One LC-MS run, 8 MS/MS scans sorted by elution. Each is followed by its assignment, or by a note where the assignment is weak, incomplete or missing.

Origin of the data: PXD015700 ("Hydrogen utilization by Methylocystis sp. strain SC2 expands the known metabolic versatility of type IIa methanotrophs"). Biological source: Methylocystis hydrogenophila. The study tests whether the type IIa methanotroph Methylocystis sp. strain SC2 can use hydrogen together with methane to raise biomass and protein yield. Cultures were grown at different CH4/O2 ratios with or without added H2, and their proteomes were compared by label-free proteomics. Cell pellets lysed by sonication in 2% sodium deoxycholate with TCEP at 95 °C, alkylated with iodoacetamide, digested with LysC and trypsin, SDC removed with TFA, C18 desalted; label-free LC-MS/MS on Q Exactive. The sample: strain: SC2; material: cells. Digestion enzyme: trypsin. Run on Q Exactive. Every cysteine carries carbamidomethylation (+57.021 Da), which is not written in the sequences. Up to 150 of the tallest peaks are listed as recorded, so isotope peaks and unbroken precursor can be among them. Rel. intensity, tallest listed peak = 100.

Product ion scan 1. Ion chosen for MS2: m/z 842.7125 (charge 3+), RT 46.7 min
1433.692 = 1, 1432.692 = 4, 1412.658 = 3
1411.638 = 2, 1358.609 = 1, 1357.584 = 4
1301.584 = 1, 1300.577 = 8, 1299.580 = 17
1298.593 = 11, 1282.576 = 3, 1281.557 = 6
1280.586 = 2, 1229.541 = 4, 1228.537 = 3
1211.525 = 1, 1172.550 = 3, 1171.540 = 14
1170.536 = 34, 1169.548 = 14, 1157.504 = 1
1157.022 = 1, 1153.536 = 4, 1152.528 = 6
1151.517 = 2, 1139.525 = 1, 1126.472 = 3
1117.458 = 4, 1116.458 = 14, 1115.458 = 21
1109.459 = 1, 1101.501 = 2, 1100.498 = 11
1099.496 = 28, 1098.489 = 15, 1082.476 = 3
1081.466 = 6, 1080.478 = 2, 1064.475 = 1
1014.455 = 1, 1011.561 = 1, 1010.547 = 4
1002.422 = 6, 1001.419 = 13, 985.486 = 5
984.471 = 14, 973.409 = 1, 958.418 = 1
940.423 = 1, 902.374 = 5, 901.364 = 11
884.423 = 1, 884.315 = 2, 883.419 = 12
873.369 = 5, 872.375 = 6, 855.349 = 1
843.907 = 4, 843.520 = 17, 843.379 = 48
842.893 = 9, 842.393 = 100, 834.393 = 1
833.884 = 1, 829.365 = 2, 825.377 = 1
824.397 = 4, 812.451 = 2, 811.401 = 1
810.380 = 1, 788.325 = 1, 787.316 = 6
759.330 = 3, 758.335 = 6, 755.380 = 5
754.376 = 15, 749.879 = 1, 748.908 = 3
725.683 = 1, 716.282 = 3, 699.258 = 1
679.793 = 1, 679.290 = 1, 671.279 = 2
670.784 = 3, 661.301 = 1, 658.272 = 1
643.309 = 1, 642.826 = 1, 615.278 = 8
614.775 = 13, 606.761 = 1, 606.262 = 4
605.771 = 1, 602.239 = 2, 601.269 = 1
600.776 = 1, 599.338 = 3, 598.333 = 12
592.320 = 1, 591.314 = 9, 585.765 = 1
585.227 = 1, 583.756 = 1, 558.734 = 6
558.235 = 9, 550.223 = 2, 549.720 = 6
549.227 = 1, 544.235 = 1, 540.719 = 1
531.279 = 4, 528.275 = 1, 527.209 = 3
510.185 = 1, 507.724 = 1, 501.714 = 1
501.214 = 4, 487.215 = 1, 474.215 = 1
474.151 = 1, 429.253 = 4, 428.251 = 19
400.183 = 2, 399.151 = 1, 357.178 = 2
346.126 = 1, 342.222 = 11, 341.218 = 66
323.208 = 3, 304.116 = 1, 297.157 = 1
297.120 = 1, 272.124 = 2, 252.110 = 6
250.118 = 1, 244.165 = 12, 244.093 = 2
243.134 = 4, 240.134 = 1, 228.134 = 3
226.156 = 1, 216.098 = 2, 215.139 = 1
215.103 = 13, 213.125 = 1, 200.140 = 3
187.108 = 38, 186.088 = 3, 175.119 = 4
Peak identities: nothing assigned
Possible identities: no peptide assigned

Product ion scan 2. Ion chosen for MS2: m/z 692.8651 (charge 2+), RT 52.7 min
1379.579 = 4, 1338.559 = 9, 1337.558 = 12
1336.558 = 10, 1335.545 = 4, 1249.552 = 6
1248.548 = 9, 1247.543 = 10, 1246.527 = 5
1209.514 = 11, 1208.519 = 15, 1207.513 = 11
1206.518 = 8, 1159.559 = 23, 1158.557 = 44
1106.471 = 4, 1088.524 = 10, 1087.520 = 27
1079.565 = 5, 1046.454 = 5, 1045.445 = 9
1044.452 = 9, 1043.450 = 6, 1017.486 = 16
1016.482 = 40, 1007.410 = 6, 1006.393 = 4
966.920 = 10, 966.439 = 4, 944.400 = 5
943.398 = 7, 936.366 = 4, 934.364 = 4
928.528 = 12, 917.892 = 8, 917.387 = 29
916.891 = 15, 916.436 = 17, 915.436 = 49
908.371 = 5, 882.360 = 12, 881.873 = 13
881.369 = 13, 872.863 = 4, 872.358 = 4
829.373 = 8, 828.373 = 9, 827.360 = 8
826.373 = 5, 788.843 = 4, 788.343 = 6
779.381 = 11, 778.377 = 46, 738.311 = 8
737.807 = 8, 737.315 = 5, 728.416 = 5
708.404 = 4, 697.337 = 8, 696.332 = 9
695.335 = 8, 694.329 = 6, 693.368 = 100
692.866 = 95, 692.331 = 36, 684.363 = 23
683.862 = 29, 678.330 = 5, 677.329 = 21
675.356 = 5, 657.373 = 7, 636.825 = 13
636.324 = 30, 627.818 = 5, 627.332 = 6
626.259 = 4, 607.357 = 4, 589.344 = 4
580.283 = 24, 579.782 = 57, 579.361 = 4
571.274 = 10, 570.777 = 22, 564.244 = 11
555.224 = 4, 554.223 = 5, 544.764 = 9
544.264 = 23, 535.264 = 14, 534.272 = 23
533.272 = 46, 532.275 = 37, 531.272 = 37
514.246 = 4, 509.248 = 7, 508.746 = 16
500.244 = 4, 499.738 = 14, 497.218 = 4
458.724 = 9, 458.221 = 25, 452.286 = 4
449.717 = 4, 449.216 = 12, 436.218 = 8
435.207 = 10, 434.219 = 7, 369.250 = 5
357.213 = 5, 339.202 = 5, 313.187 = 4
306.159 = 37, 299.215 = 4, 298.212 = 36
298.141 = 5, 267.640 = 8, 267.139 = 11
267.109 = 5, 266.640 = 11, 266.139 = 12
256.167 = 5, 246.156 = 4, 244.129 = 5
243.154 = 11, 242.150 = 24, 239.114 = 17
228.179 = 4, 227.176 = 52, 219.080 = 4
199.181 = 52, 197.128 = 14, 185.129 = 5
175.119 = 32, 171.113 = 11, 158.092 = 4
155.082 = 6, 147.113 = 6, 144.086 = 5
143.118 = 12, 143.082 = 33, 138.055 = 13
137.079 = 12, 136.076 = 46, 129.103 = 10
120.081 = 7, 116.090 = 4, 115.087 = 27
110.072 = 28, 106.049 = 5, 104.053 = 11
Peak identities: 175.119: y1 | 306.159: y2 | 435.207: y3 | 564.244: y4 | 677.329: y5 | 778.377: y6 | 915.436: y7 | 458.221: y7²⁺ | 1016.482: y8 | 508.746: y8²⁺ | 1087.520: y9 | 544.264: y9²⁺ | 1158.557: y10 | 579.782: y10²⁺ | 636.324: y11²⁺ | 227.176: b2 | 298.212: b3 | 369.250: b4 | 607.357: b6 | 708.404: b7 | 1079.565: b10 | 158.092: y1-NH3 | 449.216: y7-H2O²⁺ | 499.738: y8-H2O²⁺ | 535.264: y9-H2O²⁺ | 570.777: y10-H2O²⁺ | 452.286: b5-H2O | 589.344: b6-H2O | 199.181: a2 | 579.361: a6 | 683.862: prec-H2O²⁺ | 692.866: prec²⁺ | 115.087: int(AA-CO) | 143.082: int(AA) | 185.129: int(LA) | 239.114: int(TH) | 244.129: int(AAT) | 256.167: int(LAA) | 357.213: int(LAAT) | 104.053: immonium M | 110.072: immonium H | 116.090: int(AA-CO) 13C | 144.086: int(AA) 13C | 228.179: b2 13C | 299.215: b3 13C | 449.717: y7-H2O²⁺ 13C | 458.724: y7²⁺ 13C | 500.244: y8-H2O²⁺ 13C | 509.248: y8²⁺ 13C | 544.764: y9²⁺ 13C | 571.274: y10-H2O²⁺ 13C | 580.283: y10²⁺ 13C | 636.825: y11²⁺ 13C | 678.330: y5 13C | 684.363: prec-H2O²⁺ 13C | 693.368: prec²⁺ 13C | 779.381: y6 13C | 916.436: y7 13C | 1017.486: y8 13C | 1088.524: y9 13C | 1159.559: y10 13C
Possible identities:
- LLAATHTLEEMR (prob. 99%)
Modified residues: none
Calculated mass: 1383.7180 Da
Mass error: -1.7 ppm

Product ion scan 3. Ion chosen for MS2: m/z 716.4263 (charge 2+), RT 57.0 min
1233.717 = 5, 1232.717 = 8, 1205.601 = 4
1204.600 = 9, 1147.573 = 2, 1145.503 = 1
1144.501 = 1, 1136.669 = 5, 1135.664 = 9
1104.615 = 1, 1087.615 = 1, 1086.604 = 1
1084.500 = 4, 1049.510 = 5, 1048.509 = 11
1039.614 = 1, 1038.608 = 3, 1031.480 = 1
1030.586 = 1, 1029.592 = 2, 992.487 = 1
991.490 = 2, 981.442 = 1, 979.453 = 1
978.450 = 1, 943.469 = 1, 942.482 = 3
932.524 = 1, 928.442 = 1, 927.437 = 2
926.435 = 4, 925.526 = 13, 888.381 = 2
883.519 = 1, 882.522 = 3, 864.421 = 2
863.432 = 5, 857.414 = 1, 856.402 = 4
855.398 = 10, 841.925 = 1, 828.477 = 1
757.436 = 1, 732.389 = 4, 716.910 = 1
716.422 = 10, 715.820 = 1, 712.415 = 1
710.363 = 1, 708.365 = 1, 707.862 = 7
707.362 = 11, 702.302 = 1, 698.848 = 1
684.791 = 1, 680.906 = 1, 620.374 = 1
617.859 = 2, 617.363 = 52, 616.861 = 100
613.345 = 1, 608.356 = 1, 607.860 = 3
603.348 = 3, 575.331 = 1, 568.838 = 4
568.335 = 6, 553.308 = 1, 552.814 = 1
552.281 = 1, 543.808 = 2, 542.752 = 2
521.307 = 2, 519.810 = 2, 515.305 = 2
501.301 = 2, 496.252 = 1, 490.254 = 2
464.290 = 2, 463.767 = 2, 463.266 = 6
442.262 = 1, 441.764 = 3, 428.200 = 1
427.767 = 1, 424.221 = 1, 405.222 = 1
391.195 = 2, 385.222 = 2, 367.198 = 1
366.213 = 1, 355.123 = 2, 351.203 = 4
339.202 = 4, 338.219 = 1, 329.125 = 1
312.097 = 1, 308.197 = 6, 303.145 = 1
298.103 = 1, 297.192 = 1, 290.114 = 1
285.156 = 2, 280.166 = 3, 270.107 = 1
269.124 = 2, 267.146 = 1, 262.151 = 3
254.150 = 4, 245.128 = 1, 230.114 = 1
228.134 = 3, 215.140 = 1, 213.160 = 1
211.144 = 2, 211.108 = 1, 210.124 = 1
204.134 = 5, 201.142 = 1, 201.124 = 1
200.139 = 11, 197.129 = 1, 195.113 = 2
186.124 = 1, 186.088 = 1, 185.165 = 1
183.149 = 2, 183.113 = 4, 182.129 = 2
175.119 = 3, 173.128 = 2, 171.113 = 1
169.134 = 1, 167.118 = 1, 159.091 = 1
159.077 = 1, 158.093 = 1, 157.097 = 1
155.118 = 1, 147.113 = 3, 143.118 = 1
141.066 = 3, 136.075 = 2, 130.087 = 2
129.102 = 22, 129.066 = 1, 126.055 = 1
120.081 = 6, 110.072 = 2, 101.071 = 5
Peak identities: 147.113: y1 | 204.134: y2 | 351.203: y3 | 464.290: y4 | 521.307: y5 | 620.374: y6 | 757.436: y7 | 828.477: y8 | 925.526: y9 | 463.266: y9²⁺ | 1038.608: y10 | 519.810: y10²⁺ | 1135.664: y11 | 568.335: y11²⁺ | 1232.717: y12 | 616.861: y12²⁺ | 680.906: y13²⁺ | 200.139: b2 | 297.192: b3 | 129.102: y1-H2O | 130.087: y1-NH3 | 186.124: y2-H2O | 603.348: y6-NH3 | 182.129: b2-H2O | 183.113: b2-NH3 | 280.166: b3-NH3 | 143.118: int(GL-CO) | 157.097: int(VG) | 167.118: int(PP-CO) | 171.113: int(GL) | 183.149: int(PL-CO) | 195.113: int(PP) | 211.144: int(PL) | 308.197: int(PPL) | 405.222: int(PAHV) | 575.331: int(PAHVGL) | 613.345: int(PPLPAH) | 110.072: immonium H | 120.081: immonium F | 201.142: b2 13C | 463.767: y9²⁺ 13C | 568.838: y11²⁺ 13C | 617.363: y12²⁺ 13C | 617.859: y12²⁺ 13C2 | 1039.614: y10 13C | 1136.669: y11 13C | 1233.717: y12 13C
Possible identities:
- AKPPLPAHVGLFGK (prob. 99%)
Modified residues: none
Calculated mass: 1430.8398 Da
Mass error: -1.2 ppm

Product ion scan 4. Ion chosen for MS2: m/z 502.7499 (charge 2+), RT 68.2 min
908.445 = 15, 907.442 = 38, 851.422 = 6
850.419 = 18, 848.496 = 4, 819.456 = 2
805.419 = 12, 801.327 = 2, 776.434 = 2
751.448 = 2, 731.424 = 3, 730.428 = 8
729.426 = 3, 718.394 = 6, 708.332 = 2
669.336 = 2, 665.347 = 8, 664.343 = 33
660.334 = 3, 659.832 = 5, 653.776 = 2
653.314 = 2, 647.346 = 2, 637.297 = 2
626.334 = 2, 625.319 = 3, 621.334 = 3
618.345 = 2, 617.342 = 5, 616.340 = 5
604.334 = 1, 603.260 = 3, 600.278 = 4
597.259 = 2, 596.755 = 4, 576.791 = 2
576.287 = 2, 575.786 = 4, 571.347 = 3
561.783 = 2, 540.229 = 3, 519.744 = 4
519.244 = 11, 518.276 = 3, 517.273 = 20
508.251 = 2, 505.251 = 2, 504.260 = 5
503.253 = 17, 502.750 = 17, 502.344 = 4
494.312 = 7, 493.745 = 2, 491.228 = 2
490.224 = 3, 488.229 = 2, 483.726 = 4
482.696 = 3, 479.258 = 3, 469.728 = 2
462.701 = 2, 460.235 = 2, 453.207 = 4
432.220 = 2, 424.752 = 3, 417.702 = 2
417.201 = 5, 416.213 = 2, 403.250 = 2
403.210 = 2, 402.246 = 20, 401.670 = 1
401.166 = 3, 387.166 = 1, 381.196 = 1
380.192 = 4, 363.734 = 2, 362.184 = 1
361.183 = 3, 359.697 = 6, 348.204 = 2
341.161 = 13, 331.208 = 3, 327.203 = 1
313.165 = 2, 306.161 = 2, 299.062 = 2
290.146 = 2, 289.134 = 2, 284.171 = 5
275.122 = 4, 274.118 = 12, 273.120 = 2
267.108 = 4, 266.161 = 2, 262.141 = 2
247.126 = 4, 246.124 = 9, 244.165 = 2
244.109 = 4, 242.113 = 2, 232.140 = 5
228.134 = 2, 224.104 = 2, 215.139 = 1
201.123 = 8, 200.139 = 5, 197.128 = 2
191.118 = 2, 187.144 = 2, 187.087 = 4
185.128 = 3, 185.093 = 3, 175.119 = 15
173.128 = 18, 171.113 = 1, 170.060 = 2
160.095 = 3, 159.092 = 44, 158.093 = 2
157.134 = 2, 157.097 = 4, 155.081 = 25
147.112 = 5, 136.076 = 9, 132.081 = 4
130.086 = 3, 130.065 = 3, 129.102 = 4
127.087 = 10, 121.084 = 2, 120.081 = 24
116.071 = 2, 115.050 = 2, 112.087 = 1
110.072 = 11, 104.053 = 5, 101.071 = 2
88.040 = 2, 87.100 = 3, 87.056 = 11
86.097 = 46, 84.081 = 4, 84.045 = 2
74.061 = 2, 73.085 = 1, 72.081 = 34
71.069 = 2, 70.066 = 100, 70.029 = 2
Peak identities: 175.119: y1 | 232.140: y2 | 331.208: y3 | 402.246: y4 | 517.273: y5 | 664.343: y6 | 850.419: y7 | 907.442: y8 | 155.081: b2 | 341.161: b3 | 488.229: b4 | 603.260: b5 | 158.093: y1-NH3 | 417.201: y7-NH3²⁺ | 127.087: a2 | 313.165: a3 | 460.235: a4 | 493.745: prec-H2O²⁺ | 502.750: prec²⁺ | 129.102: int(VG-CO) | 157.097: int(VG) | 171.113: int(AV) | 228.134: int(AVG) | 244.109: int(GW) | 70.066: immonium P | 72.081: immonium V | 88.040: immonium D | 112.087: immonium R-NH3 | 120.081: immonium F | 159.092: immonium W | 71.069: immonium P 13C | 73.085: immonium V 13C | 121.084: immonium F 13C | 160.095: immonium W 13C | 403.250: y4 13C | 417.702: y7-NH3²⁺ 13C | 503.253: prec²⁺ 13C | 518.276: y5 13C | 665.347: y6 13C | 851.422: y7 13C | 908.445: y8 13C
Possible identities:
- PGWFDAVGR (prob. 99%)
Modified residues: none
Calculated mass: 1003.4876 Da
Mass error: -2.3 ppm

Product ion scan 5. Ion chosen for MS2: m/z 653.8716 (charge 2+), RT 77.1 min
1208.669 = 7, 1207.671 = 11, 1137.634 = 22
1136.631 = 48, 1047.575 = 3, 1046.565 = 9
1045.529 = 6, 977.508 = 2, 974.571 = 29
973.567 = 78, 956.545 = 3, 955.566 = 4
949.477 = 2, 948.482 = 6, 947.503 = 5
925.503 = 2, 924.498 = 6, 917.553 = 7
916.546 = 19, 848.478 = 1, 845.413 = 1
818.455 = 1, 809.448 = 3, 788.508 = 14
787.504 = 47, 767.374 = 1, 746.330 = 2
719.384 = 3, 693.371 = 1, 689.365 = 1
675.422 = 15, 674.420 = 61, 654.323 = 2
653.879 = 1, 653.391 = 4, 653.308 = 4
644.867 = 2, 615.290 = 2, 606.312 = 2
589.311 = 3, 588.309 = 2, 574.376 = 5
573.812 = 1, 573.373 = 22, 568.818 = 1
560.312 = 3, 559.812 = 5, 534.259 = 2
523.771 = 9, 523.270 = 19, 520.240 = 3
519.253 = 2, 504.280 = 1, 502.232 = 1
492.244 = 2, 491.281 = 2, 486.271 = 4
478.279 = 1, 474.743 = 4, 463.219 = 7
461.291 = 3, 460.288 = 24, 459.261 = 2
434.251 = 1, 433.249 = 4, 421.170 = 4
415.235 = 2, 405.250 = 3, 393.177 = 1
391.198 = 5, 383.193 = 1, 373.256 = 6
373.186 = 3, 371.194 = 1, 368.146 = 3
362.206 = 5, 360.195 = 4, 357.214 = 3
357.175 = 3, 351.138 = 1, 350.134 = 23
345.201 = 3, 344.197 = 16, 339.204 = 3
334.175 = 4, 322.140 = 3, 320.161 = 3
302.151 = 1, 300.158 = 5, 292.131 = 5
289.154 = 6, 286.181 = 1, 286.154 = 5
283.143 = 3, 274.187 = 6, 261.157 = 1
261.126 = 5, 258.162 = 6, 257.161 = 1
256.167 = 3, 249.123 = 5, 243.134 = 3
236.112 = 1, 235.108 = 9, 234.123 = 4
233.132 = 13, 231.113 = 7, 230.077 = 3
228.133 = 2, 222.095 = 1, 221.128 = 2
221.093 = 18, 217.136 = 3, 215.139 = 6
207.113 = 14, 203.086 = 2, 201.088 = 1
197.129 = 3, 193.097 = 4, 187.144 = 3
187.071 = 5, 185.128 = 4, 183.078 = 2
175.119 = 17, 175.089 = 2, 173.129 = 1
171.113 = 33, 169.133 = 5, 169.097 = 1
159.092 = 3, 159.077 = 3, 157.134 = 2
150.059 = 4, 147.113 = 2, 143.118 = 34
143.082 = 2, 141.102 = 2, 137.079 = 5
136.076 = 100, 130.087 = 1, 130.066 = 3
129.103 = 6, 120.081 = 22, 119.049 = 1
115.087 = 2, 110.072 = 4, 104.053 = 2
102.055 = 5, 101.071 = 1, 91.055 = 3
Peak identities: nothing assigned
Possible identities: unknown

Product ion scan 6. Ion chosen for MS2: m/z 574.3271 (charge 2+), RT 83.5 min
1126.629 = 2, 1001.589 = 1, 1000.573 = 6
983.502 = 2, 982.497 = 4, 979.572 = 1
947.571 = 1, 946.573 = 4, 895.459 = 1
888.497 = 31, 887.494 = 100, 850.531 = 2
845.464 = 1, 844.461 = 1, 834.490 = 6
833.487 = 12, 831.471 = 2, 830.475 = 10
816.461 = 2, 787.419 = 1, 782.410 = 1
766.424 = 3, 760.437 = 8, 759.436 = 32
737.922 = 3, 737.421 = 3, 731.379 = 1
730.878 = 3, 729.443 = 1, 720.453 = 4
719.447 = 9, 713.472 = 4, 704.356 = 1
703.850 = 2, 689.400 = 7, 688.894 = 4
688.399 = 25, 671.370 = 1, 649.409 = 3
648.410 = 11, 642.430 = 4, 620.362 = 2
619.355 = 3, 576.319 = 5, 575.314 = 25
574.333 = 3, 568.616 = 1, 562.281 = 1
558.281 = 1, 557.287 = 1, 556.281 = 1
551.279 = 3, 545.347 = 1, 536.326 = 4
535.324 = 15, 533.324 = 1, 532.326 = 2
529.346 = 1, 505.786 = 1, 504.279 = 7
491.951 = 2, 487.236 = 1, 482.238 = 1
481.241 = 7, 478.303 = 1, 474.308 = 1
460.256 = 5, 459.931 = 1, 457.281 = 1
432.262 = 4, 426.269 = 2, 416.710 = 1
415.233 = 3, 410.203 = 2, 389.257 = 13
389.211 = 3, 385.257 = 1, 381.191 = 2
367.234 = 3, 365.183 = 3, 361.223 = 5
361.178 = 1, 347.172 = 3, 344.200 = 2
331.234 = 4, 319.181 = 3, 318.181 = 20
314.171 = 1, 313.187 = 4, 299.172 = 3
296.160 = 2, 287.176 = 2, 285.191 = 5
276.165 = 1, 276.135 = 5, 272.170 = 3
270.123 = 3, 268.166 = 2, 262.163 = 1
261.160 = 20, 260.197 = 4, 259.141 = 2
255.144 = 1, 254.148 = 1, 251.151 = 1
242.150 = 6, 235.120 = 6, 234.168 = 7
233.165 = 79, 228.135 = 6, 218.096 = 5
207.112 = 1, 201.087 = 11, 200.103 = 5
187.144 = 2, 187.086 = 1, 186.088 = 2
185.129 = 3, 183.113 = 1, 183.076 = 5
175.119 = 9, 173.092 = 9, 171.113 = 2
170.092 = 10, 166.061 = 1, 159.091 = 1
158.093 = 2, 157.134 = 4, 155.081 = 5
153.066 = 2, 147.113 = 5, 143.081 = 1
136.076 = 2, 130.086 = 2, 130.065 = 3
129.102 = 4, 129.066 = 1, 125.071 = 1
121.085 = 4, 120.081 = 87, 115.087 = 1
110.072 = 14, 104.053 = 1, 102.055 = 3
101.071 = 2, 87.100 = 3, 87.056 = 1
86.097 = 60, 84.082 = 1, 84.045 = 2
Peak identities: 147.113: y1 | 260.197: y2 | 331.234: y3 | 478.303: y4 | 535.324: y5 | 268.166: y5²⁺ | 648.410: y6 | 719.447: y7 | 833.487: y8 | 946.573: y9 | 201.087: b2 | 314.171: b3 | 129.102: y1-H2O | 130.086: y1-NH3 | 816.461: y8-NH3 | 183.076: b2-H2O | 296.160: b3-H2O | 410.203: b4-H2O | 481.241: b5-H2O | 102.055: a1 | 173.092: a2 | 242.150: int(ALG) | 276.135: int(GFA) | 299.172: int(ALN) | 318.181: int(LGF) | 84.045: immonium E-H2O | 84.082: immonium K-NH3 | 86.097: immonium L/I | 87.056: immonium N | 120.081: immonium F | 87.100: immonium L/I 13C | 121.085: immonium F 13C | 319.181: int(LGF) 13C | 536.326: y5 13C | 649.409: y6 13C | 720.453: y7 13C | 834.490: y8 13C | 947.571: y9 13C
Possible identities:
- EALNALGFALK selected as M+1 (prob. 90%)
Modified residues: none
Calculated mass: 1145.6445 Da

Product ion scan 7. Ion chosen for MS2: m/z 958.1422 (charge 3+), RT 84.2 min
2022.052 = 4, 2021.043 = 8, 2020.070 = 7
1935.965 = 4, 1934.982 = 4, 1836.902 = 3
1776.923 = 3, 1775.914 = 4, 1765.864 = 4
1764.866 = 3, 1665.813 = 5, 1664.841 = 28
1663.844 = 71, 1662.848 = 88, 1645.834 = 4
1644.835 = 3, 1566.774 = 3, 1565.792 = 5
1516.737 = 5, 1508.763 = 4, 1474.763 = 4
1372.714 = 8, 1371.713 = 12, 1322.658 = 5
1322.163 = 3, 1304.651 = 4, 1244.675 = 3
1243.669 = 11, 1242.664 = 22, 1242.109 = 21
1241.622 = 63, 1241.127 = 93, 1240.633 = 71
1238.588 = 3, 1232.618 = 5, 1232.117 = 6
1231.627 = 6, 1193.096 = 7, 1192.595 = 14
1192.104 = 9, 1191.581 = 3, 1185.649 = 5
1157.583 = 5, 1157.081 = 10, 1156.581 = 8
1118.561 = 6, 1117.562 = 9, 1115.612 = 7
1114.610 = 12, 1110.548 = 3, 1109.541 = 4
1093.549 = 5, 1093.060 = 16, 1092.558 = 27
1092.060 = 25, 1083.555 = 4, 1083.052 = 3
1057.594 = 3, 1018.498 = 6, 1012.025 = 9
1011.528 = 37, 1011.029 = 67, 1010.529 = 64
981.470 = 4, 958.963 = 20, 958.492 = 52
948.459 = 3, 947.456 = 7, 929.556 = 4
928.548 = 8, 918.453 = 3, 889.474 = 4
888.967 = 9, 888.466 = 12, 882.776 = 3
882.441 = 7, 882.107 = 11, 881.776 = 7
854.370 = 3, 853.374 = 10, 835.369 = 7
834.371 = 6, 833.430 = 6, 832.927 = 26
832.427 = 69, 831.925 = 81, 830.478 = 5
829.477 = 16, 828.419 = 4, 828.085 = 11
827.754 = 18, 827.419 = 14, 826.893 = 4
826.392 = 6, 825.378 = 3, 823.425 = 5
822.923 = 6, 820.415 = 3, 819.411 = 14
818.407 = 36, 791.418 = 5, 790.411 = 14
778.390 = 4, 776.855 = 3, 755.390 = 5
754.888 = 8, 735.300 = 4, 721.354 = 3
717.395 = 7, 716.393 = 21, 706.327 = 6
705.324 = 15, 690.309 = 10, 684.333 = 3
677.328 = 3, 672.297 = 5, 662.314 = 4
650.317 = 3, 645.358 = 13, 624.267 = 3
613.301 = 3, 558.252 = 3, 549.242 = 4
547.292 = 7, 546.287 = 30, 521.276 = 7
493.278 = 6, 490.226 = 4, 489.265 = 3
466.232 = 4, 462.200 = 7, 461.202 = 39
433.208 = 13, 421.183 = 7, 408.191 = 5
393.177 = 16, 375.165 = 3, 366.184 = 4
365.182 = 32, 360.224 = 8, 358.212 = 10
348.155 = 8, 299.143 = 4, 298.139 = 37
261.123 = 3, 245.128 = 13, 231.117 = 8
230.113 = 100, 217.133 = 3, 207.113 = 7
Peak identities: nothing assigned
Possible identities: unknown

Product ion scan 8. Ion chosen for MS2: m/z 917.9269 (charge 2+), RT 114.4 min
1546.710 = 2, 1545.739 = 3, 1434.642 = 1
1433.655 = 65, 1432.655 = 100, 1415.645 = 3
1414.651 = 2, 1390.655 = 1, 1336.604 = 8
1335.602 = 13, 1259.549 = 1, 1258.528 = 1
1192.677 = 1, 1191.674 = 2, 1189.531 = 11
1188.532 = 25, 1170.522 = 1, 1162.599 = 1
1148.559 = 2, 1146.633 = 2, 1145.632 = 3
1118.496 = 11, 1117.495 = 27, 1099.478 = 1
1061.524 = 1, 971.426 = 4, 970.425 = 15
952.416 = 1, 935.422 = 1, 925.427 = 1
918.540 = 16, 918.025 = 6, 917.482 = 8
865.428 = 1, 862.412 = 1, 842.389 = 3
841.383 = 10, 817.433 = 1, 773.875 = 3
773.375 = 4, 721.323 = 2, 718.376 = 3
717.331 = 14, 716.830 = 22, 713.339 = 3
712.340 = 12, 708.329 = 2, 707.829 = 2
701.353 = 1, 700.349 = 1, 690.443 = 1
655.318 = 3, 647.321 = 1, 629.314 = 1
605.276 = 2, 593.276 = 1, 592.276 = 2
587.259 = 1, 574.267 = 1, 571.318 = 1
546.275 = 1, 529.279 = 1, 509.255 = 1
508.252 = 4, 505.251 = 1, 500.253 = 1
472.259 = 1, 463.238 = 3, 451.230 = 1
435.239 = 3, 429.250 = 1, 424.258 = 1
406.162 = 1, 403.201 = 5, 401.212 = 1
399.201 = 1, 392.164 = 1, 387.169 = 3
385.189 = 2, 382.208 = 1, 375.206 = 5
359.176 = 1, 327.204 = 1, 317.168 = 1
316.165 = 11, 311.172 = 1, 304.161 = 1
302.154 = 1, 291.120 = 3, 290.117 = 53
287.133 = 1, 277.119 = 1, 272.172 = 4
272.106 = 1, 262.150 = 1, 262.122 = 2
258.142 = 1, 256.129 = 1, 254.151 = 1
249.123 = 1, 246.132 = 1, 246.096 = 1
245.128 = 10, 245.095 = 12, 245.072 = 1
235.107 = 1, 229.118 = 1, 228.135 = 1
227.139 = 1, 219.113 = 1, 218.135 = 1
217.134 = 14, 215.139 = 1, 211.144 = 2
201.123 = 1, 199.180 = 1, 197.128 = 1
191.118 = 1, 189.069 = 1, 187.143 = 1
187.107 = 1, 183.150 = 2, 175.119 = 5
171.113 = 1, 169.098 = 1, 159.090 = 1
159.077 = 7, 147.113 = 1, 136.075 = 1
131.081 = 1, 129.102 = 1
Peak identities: nothing assigned
Possible identities: unassigned